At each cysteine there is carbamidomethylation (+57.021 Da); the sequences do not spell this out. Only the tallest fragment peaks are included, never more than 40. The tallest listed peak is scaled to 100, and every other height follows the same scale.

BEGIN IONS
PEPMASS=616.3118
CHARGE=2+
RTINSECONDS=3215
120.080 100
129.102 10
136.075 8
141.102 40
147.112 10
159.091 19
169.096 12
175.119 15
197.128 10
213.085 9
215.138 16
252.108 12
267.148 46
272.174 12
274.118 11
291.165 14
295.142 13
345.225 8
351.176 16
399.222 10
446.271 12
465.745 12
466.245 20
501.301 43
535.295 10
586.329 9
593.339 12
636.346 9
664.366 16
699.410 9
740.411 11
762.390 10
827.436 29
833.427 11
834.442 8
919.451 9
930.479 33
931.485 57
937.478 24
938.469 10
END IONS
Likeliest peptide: FFSWYPISGK, 98%
Elemental formula: C63H82N12O14
Intensity explained: 42%
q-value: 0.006
Source protein: E3 ubiquitin-protein ligase (CELE_F10G7.10, A0A5S9MML0)
Organism: Caenorhabditis elegans
Order not fixed by the main ion series: S3-W4, P6-I7, S8-G9
Fragment assignments: 120.080 (Imm-F) | 129.102 (y1-H2O) | 136.075 (Imm-Y) | 147.112 (y1) | 159.091 (Imm-W) | 267.148 (a2) | 274.118 (internal-SW) | 291.165 (y3) | 295.142 (b2) | 501.301 (y5) | 664.366 (y6) | 937.478 (y8)

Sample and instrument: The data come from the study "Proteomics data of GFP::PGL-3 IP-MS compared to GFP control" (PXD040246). Sample from Caenorhabditis elegans. Sample details: material: embryos; treatment: heat stress (26 °C); extract: GFP-Trap immunoprecipitation. Digest: trypsin. Recorded with HCD fragmentation (instrument: Orbitrap Exploris 480).